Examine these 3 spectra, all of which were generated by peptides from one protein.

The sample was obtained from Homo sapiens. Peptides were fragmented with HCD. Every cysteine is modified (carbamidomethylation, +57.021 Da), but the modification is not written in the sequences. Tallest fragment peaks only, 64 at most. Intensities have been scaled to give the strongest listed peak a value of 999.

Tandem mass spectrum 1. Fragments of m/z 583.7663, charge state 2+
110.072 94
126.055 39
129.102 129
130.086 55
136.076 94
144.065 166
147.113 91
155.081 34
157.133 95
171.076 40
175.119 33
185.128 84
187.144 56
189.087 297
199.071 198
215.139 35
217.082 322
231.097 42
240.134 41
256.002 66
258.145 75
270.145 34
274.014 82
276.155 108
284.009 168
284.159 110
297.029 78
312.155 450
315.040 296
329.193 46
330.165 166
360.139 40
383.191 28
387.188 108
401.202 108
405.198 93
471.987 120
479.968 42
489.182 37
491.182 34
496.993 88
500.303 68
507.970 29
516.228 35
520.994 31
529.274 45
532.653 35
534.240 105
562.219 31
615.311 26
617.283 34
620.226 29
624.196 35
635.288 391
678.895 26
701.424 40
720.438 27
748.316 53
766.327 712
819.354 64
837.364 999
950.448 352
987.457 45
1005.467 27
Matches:
1) N[Deamidated]TLAMTEEEK, probability 99%
Fragment assignments:
mz,ion
129.102,y1-H2O
130.086,y1-NH3
147.113,y1
157.133,int(LA-CO)
185.128,int(LA)
187.144,int(TL-CO)
189.087,a2
199.071,b2-H2O
215.139,int(TL)
217.082,b2
231.097,int(TE)
258.145,y2-H2O
276.155,y2
312.155,b3-H2O
330.165,b3
360.139,int(TEE)
383.191,b4-H2O
387.188,y3-H2O
401.202,b4
405.198,y3
489.182,int(TEEE)
491.182,int(MTEE)
516.228,y4-H2O
534.240,y4
617.283,y5-H2O
635.288,y5
748.316,y6-H2O
766.327,y6
819.354,y7-H2O
837.364,y7
950.448,y8

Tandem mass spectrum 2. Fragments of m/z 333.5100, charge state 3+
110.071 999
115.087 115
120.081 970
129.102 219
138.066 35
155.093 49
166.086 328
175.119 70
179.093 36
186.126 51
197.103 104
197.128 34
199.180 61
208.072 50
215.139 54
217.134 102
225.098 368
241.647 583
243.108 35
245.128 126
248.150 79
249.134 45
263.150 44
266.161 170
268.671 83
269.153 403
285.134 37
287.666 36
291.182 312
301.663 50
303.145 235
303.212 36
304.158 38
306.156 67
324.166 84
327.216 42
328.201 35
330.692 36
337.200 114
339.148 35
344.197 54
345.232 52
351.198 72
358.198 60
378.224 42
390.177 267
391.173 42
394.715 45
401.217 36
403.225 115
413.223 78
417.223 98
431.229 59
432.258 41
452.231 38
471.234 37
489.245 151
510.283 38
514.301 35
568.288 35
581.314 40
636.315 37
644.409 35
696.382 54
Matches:
1) HKPFVSHF, probability 99%
Fragment assignments:
mz,ion
110.071,immonium H
120.081,immonium F
166.086,y1
197.103,int(SH-CO)
225.098,int(SH)
245.128,y4++
248.150,b2-H2O
249.134,b2-NH3
266.161,b2
285.134,y2-H2O
303.145,y2
306.156,int(VSH-H2O)
324.166,int(VSH)
344.197,int(PFV)
390.177,y3
417.223,b7++
431.229,int(PFVS)
471.234,y4-H2O
489.245,y4
510.283,b4
568.288,int(PFVSH)
636.315,y5
696.382,b6

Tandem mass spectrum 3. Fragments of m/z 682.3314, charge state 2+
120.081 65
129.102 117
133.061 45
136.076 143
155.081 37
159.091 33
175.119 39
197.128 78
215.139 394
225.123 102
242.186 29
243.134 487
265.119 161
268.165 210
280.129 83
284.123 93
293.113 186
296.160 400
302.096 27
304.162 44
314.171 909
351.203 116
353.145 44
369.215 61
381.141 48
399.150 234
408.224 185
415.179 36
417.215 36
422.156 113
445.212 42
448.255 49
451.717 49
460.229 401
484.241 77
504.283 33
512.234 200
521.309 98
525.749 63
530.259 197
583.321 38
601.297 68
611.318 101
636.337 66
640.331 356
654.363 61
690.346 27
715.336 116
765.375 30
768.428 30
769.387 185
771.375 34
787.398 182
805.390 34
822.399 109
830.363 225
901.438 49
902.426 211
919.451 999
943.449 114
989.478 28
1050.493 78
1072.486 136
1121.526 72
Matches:
1) ELAMPGEDLKFN, probability 99%
Fragment assignments:
mz,ion
120.081,immonium F
133.061,y1
155.081,int(PG)
215.139,a2
225.123,b2-H2O
242.186,int(LK)
243.134,b2
280.129,y2
284.123,int(PGE)
296.160,b3-H2O
302.096,int(GED)
314.171,b3
399.150,int(PGED)
408.224,y3
415.179,int(GEDL)
417.215,a4
445.212,b4
451.717,y8-NH3++
460.229,y8++
504.283,y4-NH3
512.234,int(PGEDL)
521.309,y4
525.749,y9++
636.337,y5
640.331,int(PGEDLK)
765.375,y6
822.399,y7
901.438,y8-H2O
902.426,y8-NH3
919.451,y8
1050.493,y9
1121.526,y10

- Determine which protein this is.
  Elongation factor Tu, mitochondrial (TUFM, P49411).

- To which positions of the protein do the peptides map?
  HKPFVSHF (370-377), ELAMPGEDLKFN (399-410), NTLAMTEEEK (441-450).

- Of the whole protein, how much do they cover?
  Residue count: 30 covered of 455 total (7%).